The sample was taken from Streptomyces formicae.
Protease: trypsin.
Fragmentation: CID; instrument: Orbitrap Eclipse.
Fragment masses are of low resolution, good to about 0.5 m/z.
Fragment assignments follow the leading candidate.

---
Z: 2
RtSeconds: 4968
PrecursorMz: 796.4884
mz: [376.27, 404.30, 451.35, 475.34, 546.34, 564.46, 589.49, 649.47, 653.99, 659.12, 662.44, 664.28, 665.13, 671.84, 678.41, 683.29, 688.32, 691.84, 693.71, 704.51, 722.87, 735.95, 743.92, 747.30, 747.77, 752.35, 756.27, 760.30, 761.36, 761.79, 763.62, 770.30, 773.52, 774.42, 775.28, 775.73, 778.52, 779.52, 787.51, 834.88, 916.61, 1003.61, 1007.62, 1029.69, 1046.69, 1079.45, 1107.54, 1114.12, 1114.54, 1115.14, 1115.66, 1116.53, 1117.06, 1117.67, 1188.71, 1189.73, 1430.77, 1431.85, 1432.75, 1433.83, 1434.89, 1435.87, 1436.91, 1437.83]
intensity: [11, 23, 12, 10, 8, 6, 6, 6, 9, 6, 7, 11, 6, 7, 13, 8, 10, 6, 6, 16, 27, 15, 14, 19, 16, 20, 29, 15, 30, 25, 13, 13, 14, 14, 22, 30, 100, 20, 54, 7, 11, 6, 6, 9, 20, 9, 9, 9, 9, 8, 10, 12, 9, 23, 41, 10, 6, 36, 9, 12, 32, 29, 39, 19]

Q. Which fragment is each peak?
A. a1 at 376.27, b1 at 404.30, b2 at 475.34, b5 at 704.51, prec-H2O++ at 787.51, b7 at 916.61, b8 at 1029.69, y10 at 1046.69, y11 at 1117.67, y12 at 1188.71, y12 isotope at 1189.73

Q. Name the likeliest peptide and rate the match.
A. [+304.2071]-VAAGTVLLSVTTR - 0.99

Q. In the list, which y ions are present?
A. y10, y11 and y12.

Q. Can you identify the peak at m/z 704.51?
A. m/z 704.51 is labelled b5, which refers to the first 5 residues (VAAGT), charge 1+.